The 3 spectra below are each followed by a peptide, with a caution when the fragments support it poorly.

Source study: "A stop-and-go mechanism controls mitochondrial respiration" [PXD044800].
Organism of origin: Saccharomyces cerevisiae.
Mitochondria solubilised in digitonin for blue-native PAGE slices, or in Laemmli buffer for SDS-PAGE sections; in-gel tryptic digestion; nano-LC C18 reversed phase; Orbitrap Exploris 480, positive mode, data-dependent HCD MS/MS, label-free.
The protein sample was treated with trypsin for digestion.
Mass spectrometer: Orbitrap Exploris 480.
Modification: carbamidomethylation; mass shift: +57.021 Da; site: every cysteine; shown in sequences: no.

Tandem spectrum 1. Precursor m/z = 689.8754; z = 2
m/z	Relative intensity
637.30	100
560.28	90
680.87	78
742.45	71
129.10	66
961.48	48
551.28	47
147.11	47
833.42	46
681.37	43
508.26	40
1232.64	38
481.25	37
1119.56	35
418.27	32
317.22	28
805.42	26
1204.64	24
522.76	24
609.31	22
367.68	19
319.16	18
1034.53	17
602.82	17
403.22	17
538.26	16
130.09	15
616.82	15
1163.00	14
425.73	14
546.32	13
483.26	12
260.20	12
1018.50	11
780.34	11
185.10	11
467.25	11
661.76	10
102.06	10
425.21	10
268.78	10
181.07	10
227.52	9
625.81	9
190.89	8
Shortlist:
1. [+27.9949]-RSVHEPVQTGLK, 75%
2. RS[+27.9949]VHEPVQTGLK, 5%
Measured neutral mass: 1377.736 Da
Fragment assignments, taking the likeliest candidate: y1 147.11, y2 260.20, y3 317.22, y4 418.27, y5 546.32, y7 742.45, b1 185.10, b4 508.26, b5 637.30, b6++ 367.68, b7 833.42, b8 961.48, b8++ 481.25, b10 1119.56, b10++ 560.28, b11 1232.64, b11++ 616.82, y1-H2O 129.10, y1-NH3 130.09, b9-H2O++ 522.76, b10-H2O++ 551.28, a5 609.31, a11 1204.64, p-H2O++ 680.87, p-NH3++ 681.37, internal PVQTG 483.26, E immonium 102.06

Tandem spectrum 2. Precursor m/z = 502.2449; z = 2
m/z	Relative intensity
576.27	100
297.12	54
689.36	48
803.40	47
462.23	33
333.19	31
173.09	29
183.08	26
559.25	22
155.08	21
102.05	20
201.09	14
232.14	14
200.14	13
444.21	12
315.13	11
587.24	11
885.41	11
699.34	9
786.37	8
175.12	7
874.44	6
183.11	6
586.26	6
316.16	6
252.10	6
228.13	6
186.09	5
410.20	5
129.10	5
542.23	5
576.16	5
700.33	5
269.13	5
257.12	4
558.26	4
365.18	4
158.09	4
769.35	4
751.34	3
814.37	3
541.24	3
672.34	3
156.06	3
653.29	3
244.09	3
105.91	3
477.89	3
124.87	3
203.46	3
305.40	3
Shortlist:
1. EANLNETGR, 99%
Precursor error: +2.2 ppm | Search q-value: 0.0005 | Organism: Saccharomyces cerevisiae | Measured neutral mass: 1002.475 Da
Fragment assignments: y1 175.12, y2 232.14, y3 333.19, y4 462.23, y5 576.27, y6 689.36, y7 803.40, y8 874.44, b2 201.09, b3 315.13, y1-NH3 158.09, y3-NH3 316.16, y4-H2O 444.21, y5-H2O 558.26, y5-NH3 559.25, y6-NH3 672.34, y7-NH3 786.37, b2-H2O 183.08, b3-H2O 297.12, b4-H2O 410.20, b6-H2O 653.29, a1 102.05, a2 173.09, internal AN 186.09, internal NL-CO 200.14, internal NL 228.13, internal NE 244.09

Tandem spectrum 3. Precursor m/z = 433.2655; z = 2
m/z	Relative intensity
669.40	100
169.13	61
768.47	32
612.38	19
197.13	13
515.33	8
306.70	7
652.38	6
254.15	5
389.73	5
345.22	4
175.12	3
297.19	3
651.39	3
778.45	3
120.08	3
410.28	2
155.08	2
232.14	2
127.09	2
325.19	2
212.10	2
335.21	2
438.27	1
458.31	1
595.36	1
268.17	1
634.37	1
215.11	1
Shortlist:
1. PVGPGLLGR, 99%
Precursor error: -1.9 ppm | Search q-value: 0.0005 | Organism: Saccharomyces cerevisiae | Measured neutral mass: 864.516 Da
Fragment assignments: y1 175.12, y2 232.14, y3 345.22, y4 458.31, y5 515.33, y6 612.38, y6++ 306.70, y7 669.40, y7++ 335.21, y8 768.47, b2 197.13, b3 254.15, y2-NH3 215.11, y6-NH3 595.36, y7-NH3 652.38, a2 169.13, internal GP-CO 127.09, internal GP 155.08, internal GPG 212.10, internal PGL 268.17, internal GPGL 325.19, internal PGLLG 438.27